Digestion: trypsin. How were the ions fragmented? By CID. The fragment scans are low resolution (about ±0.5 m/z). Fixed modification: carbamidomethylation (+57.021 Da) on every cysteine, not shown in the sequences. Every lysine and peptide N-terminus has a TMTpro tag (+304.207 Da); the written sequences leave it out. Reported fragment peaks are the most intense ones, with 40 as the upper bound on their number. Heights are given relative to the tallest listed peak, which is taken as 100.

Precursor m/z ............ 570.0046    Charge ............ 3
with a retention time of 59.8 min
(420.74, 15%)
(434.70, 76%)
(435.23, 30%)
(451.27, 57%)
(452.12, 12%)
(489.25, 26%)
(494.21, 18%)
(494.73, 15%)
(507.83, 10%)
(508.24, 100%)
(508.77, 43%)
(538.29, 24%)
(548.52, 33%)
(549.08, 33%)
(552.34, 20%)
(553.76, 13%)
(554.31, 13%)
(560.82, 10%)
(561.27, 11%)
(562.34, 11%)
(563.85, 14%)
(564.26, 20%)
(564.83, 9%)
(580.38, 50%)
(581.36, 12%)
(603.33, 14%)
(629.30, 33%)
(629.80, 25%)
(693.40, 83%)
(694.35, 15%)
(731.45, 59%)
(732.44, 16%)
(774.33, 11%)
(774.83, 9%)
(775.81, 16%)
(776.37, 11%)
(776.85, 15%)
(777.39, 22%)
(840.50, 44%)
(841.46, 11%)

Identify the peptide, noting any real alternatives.
QGLQHFLEK
Match confidence: firm, 99%
Could also be: n/a

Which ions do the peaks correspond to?
y1 at 451.27, y2 at 580.38, y3 at 693.40, y4 at 840.50, y4++ at 420.74, y5++ at 489.25, b3 at 603.33, b4 at 731.45, b5++ at 434.70, b6++ at 508.24, b8++ at 629.30, y2-H2O at 562.34, prec-H2O+++ at 564.26, y1 isotope at 452.12, y2 isotope at 581.36, y3 isotope at 694.35, b4 isotope at 732.44, y4 isotope at 841.46